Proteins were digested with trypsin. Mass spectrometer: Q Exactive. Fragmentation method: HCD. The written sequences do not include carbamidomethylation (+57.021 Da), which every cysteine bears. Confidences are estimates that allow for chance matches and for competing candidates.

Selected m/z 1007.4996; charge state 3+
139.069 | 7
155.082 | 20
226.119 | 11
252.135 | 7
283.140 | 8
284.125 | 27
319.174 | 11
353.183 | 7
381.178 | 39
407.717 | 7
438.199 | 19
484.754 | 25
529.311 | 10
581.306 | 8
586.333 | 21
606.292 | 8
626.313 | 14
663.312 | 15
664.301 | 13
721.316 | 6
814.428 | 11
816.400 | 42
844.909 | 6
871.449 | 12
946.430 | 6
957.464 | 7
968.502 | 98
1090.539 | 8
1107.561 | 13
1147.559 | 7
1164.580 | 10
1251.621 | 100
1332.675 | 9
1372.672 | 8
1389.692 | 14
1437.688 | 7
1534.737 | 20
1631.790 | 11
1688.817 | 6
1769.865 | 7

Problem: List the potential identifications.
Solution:
1) GPQGLQGQQGGVGPAGPPGEPGEPGPMGPIGSR (99%)

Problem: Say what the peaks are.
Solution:
y13+ 1251.621
y10+ 968.502
y17++ 816.400
internal PPGE 381.178
internal PGE 284.125
y10++ 484.754
y6+ 586.333
b2+ 155.082
y16+ 1534.737
internal PGEPG 438.199
b16+ 1389.692
y13++ 626.313
b12+ 1107.561
y9+ 871.449
y3+ 319.174
y17+ 1631.790
internal PQ 226.119
y8+ 814.428
y5+ 529.311
b13+ 1164.580
b15+ 1332.675
b6+ 581.306
b12-NH3+ 1090.539
b3+ 283.140
b16-NH3+ 1372.672
b20+ 1769.865
y8++ 407.717
internal GPP 252.135
b13-NH3+ 1147.559
y21++ 957.464
y15+ 1437.688
y18+ 1688.817
y18++ 844.909

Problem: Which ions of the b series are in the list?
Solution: b2, b3, b6, b12, b13, b15, b16 and b20.

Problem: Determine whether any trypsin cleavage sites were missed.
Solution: Zero missed sites.